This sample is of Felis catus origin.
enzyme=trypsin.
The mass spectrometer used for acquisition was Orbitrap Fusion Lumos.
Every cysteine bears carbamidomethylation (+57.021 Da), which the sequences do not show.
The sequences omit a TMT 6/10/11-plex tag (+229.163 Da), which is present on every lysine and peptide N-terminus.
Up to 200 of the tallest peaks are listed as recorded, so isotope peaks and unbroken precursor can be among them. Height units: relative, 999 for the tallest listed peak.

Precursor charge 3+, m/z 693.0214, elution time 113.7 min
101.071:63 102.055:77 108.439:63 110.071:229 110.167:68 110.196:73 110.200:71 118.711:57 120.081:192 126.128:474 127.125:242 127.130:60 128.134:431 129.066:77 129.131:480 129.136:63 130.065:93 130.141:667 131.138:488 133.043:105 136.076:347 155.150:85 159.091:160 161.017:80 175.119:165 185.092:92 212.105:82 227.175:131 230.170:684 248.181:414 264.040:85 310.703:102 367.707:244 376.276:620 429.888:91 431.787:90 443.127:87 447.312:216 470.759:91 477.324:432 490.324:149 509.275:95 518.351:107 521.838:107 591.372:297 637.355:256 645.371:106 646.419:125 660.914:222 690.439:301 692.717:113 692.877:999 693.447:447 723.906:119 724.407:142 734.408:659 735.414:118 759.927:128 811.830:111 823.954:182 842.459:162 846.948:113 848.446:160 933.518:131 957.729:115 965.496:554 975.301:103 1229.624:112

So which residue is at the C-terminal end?
Lysine [K].

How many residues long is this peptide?
The peptide is 13 residues long.

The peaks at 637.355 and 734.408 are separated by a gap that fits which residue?
The difference is 97.053, which corresponds to proline (P), residue mass 97.053.

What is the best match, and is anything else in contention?
FITVCDYTNPCTK
Est. probability: 99%

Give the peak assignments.
230.170 [whole tag]; 130.141 [reporter]; 734.408 [y4]; 376.276 [y1]; 965.496 [b6]; 131.138 [reporter]; 129.131 [reporter]; 126.128 [reporter]; 477.324 [y2]; 128.134 [reporter]; 136.076 [imm. Y]; 690.439 [b4]; 591.372 [b3]; 637.355 [y3]; 367.707 [y4^2+]; 127.125 [reporter]; 120.081 [imm. F]; 848.446 [y5]; 490.324 [b2]; 735.414 [y4 isotope]; 133.043 [imm. C(cam)]; 212.105 [int NP]; 129.136 [reporter]; 127.130 [reporter]

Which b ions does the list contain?
b2, b3, b4 and b6.

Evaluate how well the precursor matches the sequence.
The computed m/z is 693.0215; the error is therefore -0.1 ppm.

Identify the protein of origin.
Myeloid differentiation primary response protein MyD88 (MYD88, A0ABI7WPI4), residues 270 to 282.